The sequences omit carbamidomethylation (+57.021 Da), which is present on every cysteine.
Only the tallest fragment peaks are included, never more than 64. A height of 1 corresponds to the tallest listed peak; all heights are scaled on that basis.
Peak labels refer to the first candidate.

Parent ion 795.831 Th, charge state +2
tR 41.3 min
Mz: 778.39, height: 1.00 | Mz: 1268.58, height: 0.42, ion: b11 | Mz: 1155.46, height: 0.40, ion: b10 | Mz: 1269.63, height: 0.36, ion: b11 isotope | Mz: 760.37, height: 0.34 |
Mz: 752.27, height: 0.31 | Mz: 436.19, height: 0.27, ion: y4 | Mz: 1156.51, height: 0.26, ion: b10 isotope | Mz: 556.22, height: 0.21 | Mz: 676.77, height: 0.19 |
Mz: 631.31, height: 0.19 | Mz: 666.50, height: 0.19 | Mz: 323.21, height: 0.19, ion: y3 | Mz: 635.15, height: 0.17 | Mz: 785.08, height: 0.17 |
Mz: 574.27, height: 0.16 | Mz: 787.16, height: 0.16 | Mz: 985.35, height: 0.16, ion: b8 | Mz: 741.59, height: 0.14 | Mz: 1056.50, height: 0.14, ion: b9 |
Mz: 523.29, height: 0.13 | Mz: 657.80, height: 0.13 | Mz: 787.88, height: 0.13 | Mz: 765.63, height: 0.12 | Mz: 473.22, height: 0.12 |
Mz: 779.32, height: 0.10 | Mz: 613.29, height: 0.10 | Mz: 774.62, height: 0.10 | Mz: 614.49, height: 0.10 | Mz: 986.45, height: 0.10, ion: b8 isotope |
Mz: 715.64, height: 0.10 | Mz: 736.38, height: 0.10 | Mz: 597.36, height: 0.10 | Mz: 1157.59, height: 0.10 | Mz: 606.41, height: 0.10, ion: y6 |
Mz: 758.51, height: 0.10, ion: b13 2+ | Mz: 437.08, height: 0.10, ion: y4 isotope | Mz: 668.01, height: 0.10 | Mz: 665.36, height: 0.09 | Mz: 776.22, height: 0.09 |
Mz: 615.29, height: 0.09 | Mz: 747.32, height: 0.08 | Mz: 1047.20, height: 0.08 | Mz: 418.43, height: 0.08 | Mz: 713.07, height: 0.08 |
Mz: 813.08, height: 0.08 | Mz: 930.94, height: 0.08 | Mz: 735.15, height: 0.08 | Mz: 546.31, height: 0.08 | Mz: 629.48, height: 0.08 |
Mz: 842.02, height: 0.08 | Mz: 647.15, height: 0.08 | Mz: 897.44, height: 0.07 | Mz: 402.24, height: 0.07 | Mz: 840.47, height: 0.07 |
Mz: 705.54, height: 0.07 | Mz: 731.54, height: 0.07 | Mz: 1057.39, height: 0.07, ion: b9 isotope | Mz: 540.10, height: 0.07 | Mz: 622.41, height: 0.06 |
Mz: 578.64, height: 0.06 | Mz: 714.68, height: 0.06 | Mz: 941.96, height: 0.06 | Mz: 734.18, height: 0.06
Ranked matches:
1. DCTHQEDVAVICSG - 0.99
PTMs: only the fixed ones
Intensity explained: 28%
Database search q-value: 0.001
Protein: CD5 antigen-like (CD5L, O43866)
Precursor neutral mass: 1589.647 Da
Peptide ends: one end was not made by the enzyme
Order not fixed by the main ion series: D1-V8, C12-S13

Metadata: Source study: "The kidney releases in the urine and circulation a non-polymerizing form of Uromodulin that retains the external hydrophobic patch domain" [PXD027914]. Organism of origin: Homo sapiens. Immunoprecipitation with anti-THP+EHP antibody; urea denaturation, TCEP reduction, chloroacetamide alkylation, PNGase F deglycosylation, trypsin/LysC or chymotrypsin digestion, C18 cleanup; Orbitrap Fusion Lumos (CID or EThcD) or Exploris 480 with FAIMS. Recorded for this sample: method: Orbitrap Fusion Lumos, chymotrypsin digest, CID. The proteins underwent chymotrypsin digestion. Fragmentation: CID. Low-resolution MS/MS; allow 0.5 m/z on fragment masses.